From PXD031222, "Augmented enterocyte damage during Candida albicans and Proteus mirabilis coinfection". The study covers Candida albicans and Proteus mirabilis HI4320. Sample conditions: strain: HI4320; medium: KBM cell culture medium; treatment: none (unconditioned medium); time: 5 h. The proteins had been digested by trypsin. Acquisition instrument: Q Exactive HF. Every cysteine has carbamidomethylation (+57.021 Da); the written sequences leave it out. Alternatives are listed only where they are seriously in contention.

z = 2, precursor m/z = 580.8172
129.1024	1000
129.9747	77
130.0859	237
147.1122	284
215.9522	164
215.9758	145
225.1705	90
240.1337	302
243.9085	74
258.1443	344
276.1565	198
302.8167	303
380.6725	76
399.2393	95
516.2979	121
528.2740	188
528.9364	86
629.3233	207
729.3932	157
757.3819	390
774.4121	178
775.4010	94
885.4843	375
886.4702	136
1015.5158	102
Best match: RIEETQKEK (confident)
PTMs: none
Monoisotopic mass: 1159.6197 Da
Precursor mass error: +0.1 ppm
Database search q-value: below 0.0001
Protein match: Nucleoid-associated protein PMI0140 (PMI0140, B4EU78)
Protein positions: 83-91
Organism: Proteus mirabilis
Fragment assignments:
129.1024  y1-H2O
130.0859  y1-NH3
147.1122  y1
258.1443  y2-H2O
276.1565  y2
399.2393  b3
528.2740  b4
629.3233  b5
757.3819  b6
885.4843  b7